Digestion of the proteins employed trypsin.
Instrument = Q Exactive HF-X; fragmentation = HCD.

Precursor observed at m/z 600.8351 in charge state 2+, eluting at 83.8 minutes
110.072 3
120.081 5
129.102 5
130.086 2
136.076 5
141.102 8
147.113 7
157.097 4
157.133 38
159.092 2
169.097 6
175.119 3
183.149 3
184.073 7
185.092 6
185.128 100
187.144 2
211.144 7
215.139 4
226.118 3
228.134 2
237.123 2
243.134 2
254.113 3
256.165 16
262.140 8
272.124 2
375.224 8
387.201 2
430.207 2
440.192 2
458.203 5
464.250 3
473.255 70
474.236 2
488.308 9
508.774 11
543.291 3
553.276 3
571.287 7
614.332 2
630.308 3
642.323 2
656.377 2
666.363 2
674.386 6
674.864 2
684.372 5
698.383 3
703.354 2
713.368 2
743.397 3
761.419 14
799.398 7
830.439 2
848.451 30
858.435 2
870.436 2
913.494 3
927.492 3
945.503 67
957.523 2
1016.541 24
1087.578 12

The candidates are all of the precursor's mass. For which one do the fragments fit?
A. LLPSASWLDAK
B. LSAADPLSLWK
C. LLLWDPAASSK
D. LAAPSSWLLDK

D. The b and y ion matches total 2 for A, 2 for B, 2 for C and 15 for D.

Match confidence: high, 99%
Fragment assignments:
147.113 → y(1)
262.140 → y(2)
375.224 → y(3)
488.308 → y(4)
674.386 → y(5)
761.419 → y(6)
848.451 → y(7)
945.503 → y(8)
473.255 → y(8)^2
1016.541 → y(9)
508.774 → y(9)^2
1087.578 → y(10)
185.128 → b(2)
256.165 → b(3)
713.368 → b(7)
129.102 → y(1)-H2O
130.086 → y(1)-NH3
656.377 → y(5)-H2O
830.439 → y(7)-H2O
927.492 → y(8)-H2O
464.250 → y(8)-H2O^2
157.133 → a(2)
141.102 → int(AP-CO)
157.097 → int(PS-CO)
169.097 → int(AP)
185.092 → int(PS)
254.113 → int(PSS-H2O)
272.124 → int(PSS)
387.201 → int(SWL)
458.203 → int(PSSW)
474.236 → int(SSWL)
571.287 → int(PSSWL)
684.372 → int(PSSWLL)
159.092 → imm. W